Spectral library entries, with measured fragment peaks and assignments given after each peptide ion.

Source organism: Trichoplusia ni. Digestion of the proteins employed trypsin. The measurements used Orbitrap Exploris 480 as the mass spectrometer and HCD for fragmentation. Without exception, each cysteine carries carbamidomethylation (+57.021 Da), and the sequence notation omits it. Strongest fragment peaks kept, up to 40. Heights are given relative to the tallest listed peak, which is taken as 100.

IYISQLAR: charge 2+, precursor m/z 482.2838
120.081 1
129.103 5
130.087 1
136.077 55 [immonium Y]
147.114 2
157.098 2
157.135 2 [int LA-CO]
158.094 1 [y1-NH3]
173.130 2 [int IS-CO]
175.120 10 [y1]
185.130 2 [int LA]
201.125 2 [int IS]
205.101 1
216.099 3 [int SQ]
229.130 1 [y2-NH3]
246.157 3 [y2]
249.161 65 [a2]
266.151 1
277.156 26 [b2]
311.173 3 [int ISQ-H2O]
329.184 5 [int ISQ]
342.215 4 [y3-NH3]
359.242 3 [y3]
400.221 1 [int SQLA]
469.290 1 [y4-H2O]
470.274 1 [y4-NH3]
487.301 6 [y4]
557.307 3 [y5-NH3]
574.334 63 [y5]
590.352 2
601.340 2
627.363 1
651.406 2
669.410 3 [y6-H2O]
670.395 3 [y6-NH3]
687.419 100 [y6]
691.398 1
692.403 2
791.471 2
850.483 45 [y7]
Estimated probability: 0.99

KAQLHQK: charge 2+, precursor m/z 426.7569
129.103 100 [y1-H2O]
130.087 15 [y1-NH3]
147.114 17 [y1]
155.119 11
183.114 7 [b2-NH3]
200.104 6 [int AQ]
200.141 6 [b2]
239.151 7
240.136 8
251.152 10 [int LH]
257.162 21 [y2-H2O]
258.147 31 [y2-NH3]
266.127 12 [int HQ]
275.173 16 [y2]
289.675 5 [b5++]
298.189 9
311.173 10 [b3-NH3]
328.200 6 [b3]
345.192 6 [b6-NH3++]
377.195 6
379.211 12 [int QLH]
409.732 5
412.233 28 [y3]
417.753 6 [parent-H2O++]
418.245 28 [parent-NH3++]
422.254 5
441.285 9 [b4]
450.248 15 [int AQLH]
525.318 16 [y4]
533.323 5
550.351 12
561.319 6 [b5-NH3]
578.352 25
635.366 7
636.351 16 [y5-NH3]
653.378 21 [y5]
689.376 8 [b6-NH3]
706.406 9 [b6]
707.392 18 [y6-NH3]
724.415 87 [y6]
Estimated probability: 0.99

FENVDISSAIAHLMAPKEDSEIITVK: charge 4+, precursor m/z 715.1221
120.082 100 [immonium F]
129.104 11 [y1-H2O]
130.088 5 [y1-NH3]
147.114 10 [y1]
169.099 7 [int AP]
186.093 5
186.125 36 [int NV-CO]
201.125 24 [int IS]
214.120 16 [int NV]
226.084 5 [int EN-H2O]
244.094 5 [int EN]
249.125 48 [a2]
277.120 29 [b2]
329.149 9 [int NVD]
347.232 10 [y3]
391.165 18 [b3]
456.214 7
460.315 7 [y4]
629.855 5 [y11++]
665.366 5 [y12++]
680.381 6
685.044 4 [y19+++]
789.480 5 [y7]
795.422 9
811.423 4
855.963 14 [y15++]
882.458 11
891.486 13 [y16++]
948.031 9 [y17++]
984.049 6
1027.064 17 [y19++]
1033.543 5 [y9]
1070.576 31 [y20++]
1110.571 5
1127.124 5 [y21++]
1127.626 8 [y21++ M+1]
1184.634 14 [y22++]
1258.699 15 [y11]
1329.741 10 [y12]
1460.770 6 [y13]
Estimated probability: 0.99